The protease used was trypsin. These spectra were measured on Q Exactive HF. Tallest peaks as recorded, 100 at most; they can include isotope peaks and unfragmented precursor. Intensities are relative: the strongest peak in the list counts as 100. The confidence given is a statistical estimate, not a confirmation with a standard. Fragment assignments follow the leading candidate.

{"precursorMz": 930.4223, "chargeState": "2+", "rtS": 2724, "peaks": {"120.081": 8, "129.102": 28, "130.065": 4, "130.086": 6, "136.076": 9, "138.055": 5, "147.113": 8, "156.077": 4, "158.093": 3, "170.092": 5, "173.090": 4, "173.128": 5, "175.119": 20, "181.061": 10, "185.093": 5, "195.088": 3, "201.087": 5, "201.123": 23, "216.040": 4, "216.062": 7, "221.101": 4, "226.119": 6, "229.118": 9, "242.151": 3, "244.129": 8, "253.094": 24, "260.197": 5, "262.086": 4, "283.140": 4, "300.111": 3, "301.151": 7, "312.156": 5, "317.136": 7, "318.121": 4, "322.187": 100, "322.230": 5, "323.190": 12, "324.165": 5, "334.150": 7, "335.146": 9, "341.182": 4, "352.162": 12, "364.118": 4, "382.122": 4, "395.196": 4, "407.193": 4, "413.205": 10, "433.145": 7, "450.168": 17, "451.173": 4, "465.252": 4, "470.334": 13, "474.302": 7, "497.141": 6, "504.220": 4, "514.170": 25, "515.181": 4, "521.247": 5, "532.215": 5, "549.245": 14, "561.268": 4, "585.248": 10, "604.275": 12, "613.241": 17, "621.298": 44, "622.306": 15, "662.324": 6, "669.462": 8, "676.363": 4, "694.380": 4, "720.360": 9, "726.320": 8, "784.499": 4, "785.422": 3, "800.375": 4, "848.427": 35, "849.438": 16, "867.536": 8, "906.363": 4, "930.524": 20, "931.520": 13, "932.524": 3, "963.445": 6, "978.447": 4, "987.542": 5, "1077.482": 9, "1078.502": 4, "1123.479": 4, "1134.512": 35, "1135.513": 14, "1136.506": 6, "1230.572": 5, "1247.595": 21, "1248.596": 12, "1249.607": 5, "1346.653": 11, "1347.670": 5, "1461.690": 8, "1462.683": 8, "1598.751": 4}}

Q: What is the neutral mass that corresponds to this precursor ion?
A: Evaluating 2 × (m/z − 1.00728) gives 1858.830 Da.

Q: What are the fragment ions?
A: 322.187 is y2 | 621.298 is y5 | 1134.512 is y11 | 848.427 is y8 | 514.170 is b4 | 253.094 is HD internal | 1247.595 is y12 | 175.119 is y1 | 450.168 is b4-CH4SO | 613.241 is b5 | 849.438 is y8 iso1 | 622.306 is y5 iso1 | 1135.513 is y11 iso1 | 1248.596 is y12 iso1 | 352.162 is HDV internal | 323.190 is y2 iso1 | 604.275 is y5-NH3 | 1346.653 is y13 | 720.360 is y6 | 1077.482 is y10 | 335.146 is b3-CH4SO | 726.320 is b6 | 1462.683 is y14 iso1 | 120.081 is imm F | 1461.690 is y14 | 662.324 is b6-CH4SO | 963.445 is y9 | 497.141 is b4-NH3 | 185.093 is PS internal | 1249.607 is y12 iso2 | 1230.572 is y12-NH3 | 262.086 is b2 | 1598.751 is y15 | 451.173 is b4-CH4SO iso1 | 382.122 is b3-NH3 | 158.093 is y1-NH3

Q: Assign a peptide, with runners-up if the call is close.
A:
  NM[Oxidation]HDVIGNDGAVPSDFR	secure, 99%